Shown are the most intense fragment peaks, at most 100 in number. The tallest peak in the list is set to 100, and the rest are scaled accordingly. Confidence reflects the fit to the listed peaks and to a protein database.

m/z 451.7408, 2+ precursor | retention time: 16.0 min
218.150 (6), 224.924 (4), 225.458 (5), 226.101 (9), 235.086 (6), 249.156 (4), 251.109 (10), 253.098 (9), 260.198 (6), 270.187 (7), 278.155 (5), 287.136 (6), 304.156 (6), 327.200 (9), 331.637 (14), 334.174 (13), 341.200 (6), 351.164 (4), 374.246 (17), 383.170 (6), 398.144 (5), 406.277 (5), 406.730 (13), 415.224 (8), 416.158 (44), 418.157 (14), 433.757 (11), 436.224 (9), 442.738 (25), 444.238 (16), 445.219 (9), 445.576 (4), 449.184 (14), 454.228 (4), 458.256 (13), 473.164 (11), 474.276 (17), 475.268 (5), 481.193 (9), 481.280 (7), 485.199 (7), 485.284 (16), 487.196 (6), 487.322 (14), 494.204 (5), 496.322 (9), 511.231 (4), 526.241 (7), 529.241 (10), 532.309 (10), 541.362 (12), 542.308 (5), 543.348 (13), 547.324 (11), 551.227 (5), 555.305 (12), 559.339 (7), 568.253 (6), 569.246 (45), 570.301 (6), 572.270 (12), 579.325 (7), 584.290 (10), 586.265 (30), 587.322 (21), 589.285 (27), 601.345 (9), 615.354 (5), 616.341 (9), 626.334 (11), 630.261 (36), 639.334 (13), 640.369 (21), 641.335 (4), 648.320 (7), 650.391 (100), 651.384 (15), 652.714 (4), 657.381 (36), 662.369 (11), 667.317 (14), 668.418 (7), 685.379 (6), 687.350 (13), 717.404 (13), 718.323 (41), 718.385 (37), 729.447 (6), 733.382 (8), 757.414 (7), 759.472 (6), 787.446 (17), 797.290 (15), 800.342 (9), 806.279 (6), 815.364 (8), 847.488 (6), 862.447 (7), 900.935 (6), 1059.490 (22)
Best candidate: N(+0.98)HYIGVAK
ID confidence: 0.99
Modifications: deamidation on N1
Bond coverage: 6 of 7
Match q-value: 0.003
Protein: Starch-binding associating with outer membrane (SAMN05444388_102377, A0A1M5J402)
Location: 136-143
Taxon: Flavobacterium johnsoniae
Assigned peaks: y6 at 650.39 | b5-NH3 at 569.25 | b3 at 416.16 | b5 at 586.27 | parent-H2O²⁺ at 442.74 | y4 at 374.25 | y7 at 787.45 | y5 at 487.32 | b6-H2O at 667.32 | b4 at 529.24 | b2 at 253.10 | y2 at 218.15 | b5-H2O at 568.25 | b2-H2O at 235.09 | b3-H2O at 398.14 | b4-H2O at 511.23

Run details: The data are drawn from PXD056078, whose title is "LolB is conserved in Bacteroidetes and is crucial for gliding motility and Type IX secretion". This one is from Flavobacterium johnsoniae. Proteins were subjected to digestion with trypsin. Instrument used: timsTOF Pro.